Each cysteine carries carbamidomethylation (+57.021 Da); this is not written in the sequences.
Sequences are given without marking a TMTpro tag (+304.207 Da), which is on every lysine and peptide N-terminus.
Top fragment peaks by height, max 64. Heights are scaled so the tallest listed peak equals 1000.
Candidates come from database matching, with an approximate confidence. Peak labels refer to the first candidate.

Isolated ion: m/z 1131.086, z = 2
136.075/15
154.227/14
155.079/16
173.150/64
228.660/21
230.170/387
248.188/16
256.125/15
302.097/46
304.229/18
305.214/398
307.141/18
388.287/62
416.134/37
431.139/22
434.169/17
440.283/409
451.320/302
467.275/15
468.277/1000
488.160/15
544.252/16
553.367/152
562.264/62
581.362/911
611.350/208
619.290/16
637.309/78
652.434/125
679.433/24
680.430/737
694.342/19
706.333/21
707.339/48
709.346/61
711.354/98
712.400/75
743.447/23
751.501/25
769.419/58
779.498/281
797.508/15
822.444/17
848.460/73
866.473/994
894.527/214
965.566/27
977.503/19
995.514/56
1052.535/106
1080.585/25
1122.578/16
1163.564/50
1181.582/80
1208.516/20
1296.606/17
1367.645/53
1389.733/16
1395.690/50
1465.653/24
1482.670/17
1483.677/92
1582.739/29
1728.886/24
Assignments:
451.320 → y1 +K
611.350 → y2 +C
712.400 → y3 +T
769.419 → y4 +G
866.473 → y5 +P
995.514 → y6 +E
1052.535 → y7 +G
1181.582 → y8 +E
1296.606 → y9 +D
1367.645 → y10 +A
1482.670 → y11 +N[+0.9840]
468.277 → b1 +Y
581.362 → b2 +L
680.430 → b3 +V
779.498 → b4 +V
894.527 → b5 +N[+0.9840]
965.566 → b6 +A
1080.585 → b7 +D
1395.690 → b10 +EGE
848.460 → y5-18
977.503 → y6-18
1163.564 → y8-18
1465.653 → y11-17
440.283 → a1
553.367 → a2
652.434 → a3
751.501 → a4
1122.578 → parent-17^2
302.097 → N[+0.9840]AD internal
431.139 → N[+0.9840]ADE internal
136.075 → Y immonium
305.214 → cleaved tag
ID: YLVVN[+0.9840]ADEGEPGTCK - 0.99
Formula: C86[13C]14H159N19[15N]4O33S
Theoretical neutral mass: 2260.1542 Da
Bond coverage: 14 of 14
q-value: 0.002
Organism: Homo sapiens
Order not fixed by the main ion series: none

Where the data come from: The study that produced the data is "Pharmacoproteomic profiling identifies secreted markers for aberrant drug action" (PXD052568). The sample derives from Homo sapiens. Sample details: strain: HepaRG. Proteins were cut into peptides with trypsin.